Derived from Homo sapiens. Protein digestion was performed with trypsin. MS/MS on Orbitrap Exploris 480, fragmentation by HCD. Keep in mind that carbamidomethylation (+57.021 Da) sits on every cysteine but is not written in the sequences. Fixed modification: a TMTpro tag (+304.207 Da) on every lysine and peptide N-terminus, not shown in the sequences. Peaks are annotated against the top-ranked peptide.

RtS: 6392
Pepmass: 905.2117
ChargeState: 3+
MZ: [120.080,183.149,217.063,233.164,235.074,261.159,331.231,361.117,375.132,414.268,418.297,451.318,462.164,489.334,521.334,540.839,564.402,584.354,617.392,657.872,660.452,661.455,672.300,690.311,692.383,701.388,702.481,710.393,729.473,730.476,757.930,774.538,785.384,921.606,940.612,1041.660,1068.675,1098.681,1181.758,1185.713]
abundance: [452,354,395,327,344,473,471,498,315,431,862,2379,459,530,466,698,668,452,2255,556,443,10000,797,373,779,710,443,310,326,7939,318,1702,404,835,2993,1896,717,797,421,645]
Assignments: 661.46 y3, 730.48 b4, 940.61 b6, 451.32 y1, 617.39 b3, 1041.66 b7, 774.54 y4, 418.30 b1, 921.61 y5, 1098.68 b8, 1068.68 y6, 564.40 y2, 1185.71 b9, 489.33 b2, 261.16 int IF, 331.23 y3²⁺, 120.08 immonium F, 702.48 a4, 1181.76 y7, 217.06 int SM(ox)-H2O, 235.07 int SM(ox), 233.16 int IF-CO
Possible sequences:
1. IAQLPLTGSM(ox)SIIFFLPLK | firm, 99%
Modifications: oxidation on M10 | Intensity explained: 81% | Bonds covered: 15 of 18 | Protein's organism: Homo sapiens | Observed mass: 2712.613 Da | Order not fixed by the main ion series: P5-L6, M10-I12